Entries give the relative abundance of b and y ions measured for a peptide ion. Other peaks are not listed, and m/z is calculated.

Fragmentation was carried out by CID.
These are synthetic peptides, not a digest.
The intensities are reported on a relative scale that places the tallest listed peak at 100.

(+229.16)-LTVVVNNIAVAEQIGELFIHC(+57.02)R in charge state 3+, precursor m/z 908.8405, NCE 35
335.150 8 y2
343.254 3 b1
423.226 2 y6++
444.302 4 b2
472.209 32 y3
487.747 3 y7++
516.258 3 y8++
543.370 16 b3
572.800 3 y9++
585.293 30 y4
642.439 36 b4
701.351 3 y11++
732.361 39 y5
736.869 5 y12++
741.507 27 b5
786.404 16 y13++
821.922 8 y14++
845.445 28 y6
855.550 18 b6
878.464 32 y15++
935.486 2 y16++
969.593 37 b7
974.488 19 y7
992.507 3 y17++
1031.509 100 y8
1042.041 5 y18++
1082.677 30 b8
1091.576 7 y19++
1141.110 5 y20++
1144.593 29 y9
1153.714 26 b9
1191.634 12 y21++
1195.686 26 b20++
1252.783 43 b10
1272.652 17 y10
1275.701 6 b21++
1323.820 14 b11
1401.694 18 y11
1452.862 12 b12
1472.731 20 y12
1571.800 6 y13
1580.921 3 b13
1642.837 10 y14
1694.005 1 b14

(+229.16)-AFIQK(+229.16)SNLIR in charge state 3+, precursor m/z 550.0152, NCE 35
175.119 20 y1
288.203 2 y2
301.207 8 b1
401.287 3 y3
448.276 17 b2
480.314 6 y6++
515.330 5 y4
523.842 19 b5++
561.360 10 b3
567.358 7 b6++
600.885 8 y8++
602.362 7 y5
624.379 60 b7++
674.419 1 y9++
680.921 100 b8++
689.418 5 b4
737.463 74 b9++
959.620 1 y6

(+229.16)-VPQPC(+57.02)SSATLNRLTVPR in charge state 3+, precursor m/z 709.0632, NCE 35
272.172 1 y2
329.239 10 b1
472.288 1 y4
554.350 6 b3
585.372 2 y5
657.878 2 y12++
786.420 12 y14++
850.449 1 y15++
855.516 1 y7
877.975 4 b14++
898.975 100 y16++
927.509 5 b15++
976.035 3 b16++
985.497 9 b7

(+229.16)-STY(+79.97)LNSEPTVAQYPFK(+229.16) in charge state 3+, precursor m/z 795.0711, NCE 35
310.702 1 y3++
376.276 17 y1
392.234 6 y4++
456.263 3 y5++
491.782 3 y6++
523.344 4 y2
541.316 3 y7++
591.840 4 y8++
620.397 100 y3
640.366 35 y9++
661.280 4 b3
704.887 4 y10++
748.403 4 y11++
774.364 20 b4
783.460 35 y4
805.425 3 y12++
861.967 3 y13++
888.407 6 b5
911.519 9 y5
975.439 1 b6
982.556 14 y6
983.482 9 y14++
1034.005 1 y15++
1104.481 33 b7
1401.650 3 b10
1472.687 1 b11

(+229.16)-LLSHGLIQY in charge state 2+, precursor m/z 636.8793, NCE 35
310.140 6 y2
340.718 4 b4++
343.254 1 b1
369.229 26 b5++
423.224 3 y3
425.771 40 b6++
456.338 2 b2
482.313 36 b7++
543.370 4 b3
546.342 100 b8++
593.329 1 y5
680.429 8 b4
730.388 2 y6
737.451 4 b5
850.535 19 b6
963.619 33 b7